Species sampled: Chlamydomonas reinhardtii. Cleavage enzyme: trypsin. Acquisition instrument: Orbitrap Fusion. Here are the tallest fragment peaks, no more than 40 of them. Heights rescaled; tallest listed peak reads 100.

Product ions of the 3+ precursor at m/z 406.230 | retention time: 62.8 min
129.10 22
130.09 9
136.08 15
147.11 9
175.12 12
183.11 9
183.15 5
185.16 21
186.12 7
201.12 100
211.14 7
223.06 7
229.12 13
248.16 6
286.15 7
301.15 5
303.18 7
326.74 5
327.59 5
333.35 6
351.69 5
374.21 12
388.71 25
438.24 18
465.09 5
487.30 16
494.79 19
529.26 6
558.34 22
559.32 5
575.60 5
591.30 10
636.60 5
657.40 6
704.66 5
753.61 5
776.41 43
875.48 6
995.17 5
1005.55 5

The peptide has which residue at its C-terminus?
Lysine, i.e. K.

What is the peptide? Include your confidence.
DLLVGKDDLTK - 0.99

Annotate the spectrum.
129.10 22 y1-H2O
130.09 9 y1-NH3
136.08 15 ?
147.11 9 y1
175.12 12 ?
183.11 9 ?
183.15 5 ?
185.16 21 ?
186.12 7 int GK
201.12 100 a2
211.14 7 ?
223.06 7 ?
229.12 13 b2
248.16 6 y2
286.15 7 ?
301.15 5 int GKD
303.18 7 ?
326.74 5 ?
327.59 5 ?
333.35 6 ?
351.69 5 y6-NH3 2+
374.21 12 ?
388.71 25 y7 2+
438.24 18 y8 2+
465.09 5 ?
487.30 16 ?
494.79 19 y9 2+
529.26 6 ?
558.34 22 ?
559.32 5 ?
575.60 5 ?
591.30 10 y5
636.60 5 ?
657.40 6 ?
704.66 5 ?
753.61 5 ?
776.41 43 y7
875.48 6 y8
995.17 5 ?
1005.55 5 ?